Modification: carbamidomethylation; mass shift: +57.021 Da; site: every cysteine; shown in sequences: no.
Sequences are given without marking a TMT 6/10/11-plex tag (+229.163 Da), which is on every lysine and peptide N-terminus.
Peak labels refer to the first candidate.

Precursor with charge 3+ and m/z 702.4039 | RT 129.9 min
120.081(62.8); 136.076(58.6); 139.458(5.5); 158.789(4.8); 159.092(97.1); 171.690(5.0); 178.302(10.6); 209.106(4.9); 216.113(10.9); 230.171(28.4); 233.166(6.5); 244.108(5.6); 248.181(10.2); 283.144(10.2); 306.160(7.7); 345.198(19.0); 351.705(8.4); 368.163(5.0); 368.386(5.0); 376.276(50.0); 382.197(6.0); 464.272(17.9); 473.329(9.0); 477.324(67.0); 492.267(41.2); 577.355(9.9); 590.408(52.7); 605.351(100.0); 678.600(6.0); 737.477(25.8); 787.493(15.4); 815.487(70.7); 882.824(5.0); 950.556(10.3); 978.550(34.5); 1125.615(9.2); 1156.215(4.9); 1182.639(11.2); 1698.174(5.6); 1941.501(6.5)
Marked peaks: {"F immonium": 120.08, "Y immonium": 136.08, "W immonium": 159.09, "internal GW-CO": 216.11, "whole tag": 230.17, "internal GW": 244.11, "b1+": 345.20, "internal YFG": 368.16, "y1+": 376.28, "a2+": 464.27, "y2+": 477.32, "b2+": 492.27, "a3+": 577.36, "y3+": 590.41, "b3+": 605.35, "y4+": 737.48, "a5+": 787.49, "b5+": 815.49, "a6+": 950.56, "b6+": 978.55, "b7+": 1125.62, "b8+": 1182.64}
Call: DFLPLYFGWFLTK (prob. 99%)
Modifications: only the fixed ones
Molecular formula: C102[13C]8H155N17[15N]2O22
Bonds covered: 11 of 12
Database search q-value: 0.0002
Measured neutral mass: 2104.190 Da

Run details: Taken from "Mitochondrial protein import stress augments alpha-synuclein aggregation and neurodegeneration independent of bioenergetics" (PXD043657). The sample under study is from Mus musculus. Sample conditions: material: spinal cord, Triton X-100 insoluble fraction; extract: 0.5% Triton X-100 insoluble fraction. Peptides were produced with trypsin as the protease. The measurements were made on Orbitrap Fusion Lumos.